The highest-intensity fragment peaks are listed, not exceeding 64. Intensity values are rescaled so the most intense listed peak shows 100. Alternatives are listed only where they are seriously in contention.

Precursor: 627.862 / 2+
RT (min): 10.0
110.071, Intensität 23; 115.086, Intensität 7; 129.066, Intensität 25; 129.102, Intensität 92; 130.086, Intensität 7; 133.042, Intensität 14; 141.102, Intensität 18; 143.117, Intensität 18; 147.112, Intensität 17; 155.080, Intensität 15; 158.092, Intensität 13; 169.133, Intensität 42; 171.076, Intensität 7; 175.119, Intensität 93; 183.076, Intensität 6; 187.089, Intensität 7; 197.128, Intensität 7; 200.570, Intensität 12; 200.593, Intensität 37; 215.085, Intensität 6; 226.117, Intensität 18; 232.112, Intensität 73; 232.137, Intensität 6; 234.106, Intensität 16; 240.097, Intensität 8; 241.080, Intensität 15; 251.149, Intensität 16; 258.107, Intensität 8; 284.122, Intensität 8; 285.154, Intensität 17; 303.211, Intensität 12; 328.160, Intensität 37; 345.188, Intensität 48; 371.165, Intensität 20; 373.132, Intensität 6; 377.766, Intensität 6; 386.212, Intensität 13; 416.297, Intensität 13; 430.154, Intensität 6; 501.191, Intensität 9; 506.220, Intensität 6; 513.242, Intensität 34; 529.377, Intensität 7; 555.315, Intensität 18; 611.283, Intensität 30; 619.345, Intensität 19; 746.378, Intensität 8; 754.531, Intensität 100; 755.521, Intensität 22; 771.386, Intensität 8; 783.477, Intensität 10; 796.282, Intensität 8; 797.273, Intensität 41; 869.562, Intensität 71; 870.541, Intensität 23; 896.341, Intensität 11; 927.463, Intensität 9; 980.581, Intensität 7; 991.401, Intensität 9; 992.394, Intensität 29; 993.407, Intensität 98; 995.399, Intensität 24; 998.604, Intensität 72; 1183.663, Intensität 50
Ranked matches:
#1 AGQEDKPILKR	secure, 99%
Elemental formula: C54H95N17O17
Explained intensity: 37%
Cleavages seen: 9 of 10
Measured neutral mass: 1253.709 Da
Stretches of unproven order: K6-P7
Peak annotations: 129.066 b2 | 158.092 y1-NH3 | 175.119 y1 | 240.097 b3-NH3 | 303.211 y2 | 373.132 int QED | 377.766 y6 2+ | 416.297 y3 | 430.154 int GQED | 501.191 b5 | 529.377 y4 | 555.315 y9-NH3 2+ | 611.283 b6-H2O | 619.345 parent-NH3 2+ | 754.531 y6 | 869.562 y7 | 980.581 y8-H2O | 998.604 y8 | 1183.663 y10

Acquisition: The sample is from Apis mellifera. Proteolytic enzyme: trypsin. The instrument used was Q Exactive.